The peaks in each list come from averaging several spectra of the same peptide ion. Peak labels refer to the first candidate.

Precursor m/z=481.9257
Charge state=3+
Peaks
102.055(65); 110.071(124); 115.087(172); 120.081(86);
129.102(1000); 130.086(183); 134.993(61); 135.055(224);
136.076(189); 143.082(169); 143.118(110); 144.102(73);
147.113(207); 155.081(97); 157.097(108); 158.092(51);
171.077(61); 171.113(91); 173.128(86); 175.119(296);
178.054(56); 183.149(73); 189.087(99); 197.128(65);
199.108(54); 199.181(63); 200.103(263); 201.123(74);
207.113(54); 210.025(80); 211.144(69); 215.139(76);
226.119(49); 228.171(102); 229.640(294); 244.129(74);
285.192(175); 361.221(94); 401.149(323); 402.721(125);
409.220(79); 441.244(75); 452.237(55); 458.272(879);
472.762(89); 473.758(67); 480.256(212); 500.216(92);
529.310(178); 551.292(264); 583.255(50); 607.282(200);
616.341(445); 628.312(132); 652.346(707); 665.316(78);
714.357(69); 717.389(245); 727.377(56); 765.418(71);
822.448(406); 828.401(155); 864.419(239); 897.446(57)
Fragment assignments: 458.27 [y4], 616.34 [y6], 401.15 [int PGMD], 175.12 [y1], 229.64 [y4^2+], 717.39 [y7], 529.31 [y5], 628.31 [b6], 228.17 [b2], 361.22 [y3], 500.22 [int PGMDV], 441.24 [y4-17], 211.14 [b2-17], 897.45 [b9-18], 727.38 [b7], 158.09 [y1-17]
First choice: VKPGMDVTSAPSVR
P(correct): 0.99
Runners-up: none found
Molecular formula: C61H106N18O20S; Intensity explained: 32%; Bond coverage: 8 of 13; Residues whose order the peaks leave open: V1-K2, P3-D6, S12-V13

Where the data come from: The origin of the sample is Escherichia coli. The spectra were recorded with HCD fragmentation.